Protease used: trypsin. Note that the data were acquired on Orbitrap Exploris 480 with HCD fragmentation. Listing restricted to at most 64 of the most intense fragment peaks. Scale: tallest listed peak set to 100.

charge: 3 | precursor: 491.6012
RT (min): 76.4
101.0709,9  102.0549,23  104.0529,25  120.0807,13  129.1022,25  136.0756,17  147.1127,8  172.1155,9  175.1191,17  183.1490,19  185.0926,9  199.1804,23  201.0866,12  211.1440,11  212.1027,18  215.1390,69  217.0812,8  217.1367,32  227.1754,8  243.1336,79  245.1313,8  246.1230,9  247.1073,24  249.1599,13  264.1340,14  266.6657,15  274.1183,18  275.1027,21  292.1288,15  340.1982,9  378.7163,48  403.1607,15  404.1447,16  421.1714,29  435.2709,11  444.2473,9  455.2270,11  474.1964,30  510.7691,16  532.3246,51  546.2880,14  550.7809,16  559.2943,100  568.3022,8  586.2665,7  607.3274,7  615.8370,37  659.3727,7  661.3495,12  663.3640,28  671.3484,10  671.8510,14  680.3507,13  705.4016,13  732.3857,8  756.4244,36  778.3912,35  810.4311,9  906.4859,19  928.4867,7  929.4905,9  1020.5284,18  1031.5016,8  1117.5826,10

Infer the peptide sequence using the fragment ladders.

The precursor appears at m/z 491.6012 with charge 3+; its neutral mass is 1471.782 Da.

y ions: C-terminus first, starting mass water plus a proton (19.018):
y1 175.1191: +156.1013 = R
y3 435.2709: +260.1518 = a gap that could be F + L/I
y4 532.3246: +97.0537 = P
y5 663.3640: +131.0394 = M
y6 778.3912: +115.0272 = D
y7 906.4859: +128.0947 = K
y8 1020.5284: +114.0425 = N
y9 1117.5826: +97.0542 = P
Taking the last y ion from MH+ leaves 355.21 = residues not identified by this step

b ladder from the N-terminus, baseline proton = 1.007:
b2 243.1336: +242.1263 = a gap that could be E + L/I, or K + N
b? 810.4311: +567.2975 = residues not identified by this step

b 243.1336 plus y 1117.5826 differs from the neutral mass plus two protons by 113.08 = L/I

The steps fix [242.1263 Da]LPNKDMP[260.1518 Da]R, where a mass stands for residues that they leave open. Any L could be I.

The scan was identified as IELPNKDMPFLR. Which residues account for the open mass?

IE weighs 242.127, for the gap of 242.1263.
FL weighs 260.152, for the gap of 260.1518.
Peptide mass: 1471.786 Da (calculated).

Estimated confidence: confident, 99%
Identified fragments: 175.1191 [y1] | 435.2709 [y3] | 532.3246 [y4] | 266.6657 [y4++] | 663.3640 [y5] | 778.3912 [y6] | 906.4859 [y7] | 1020.5284 [y8] | 510.7691 [y8++] | 1117.5826 [y9] | 559.2943 [y9++] | 615.8370 [y10++] | 680.3507 [y11++] | 243.1336 [b2] | 810.4311 [b7] | 550.7809 [y9-NH3++] | 607.3274 [y10-NH3++] | 671.3484 [y11-H2O++] | 671.8510 [y11-NH3++] | 215.1390 [a2] | 183.1490 [int LP-CO] | 211.1440 [int LP] | 212.1027 [int PN] | 340.1982 [int PNK] | 455.2270 [int PNKD] | 586.2665 [int PNKDM] | 102.0549 [Imm-E] | 104.0529 [Imm-M] | 120.0807 [Imm-F]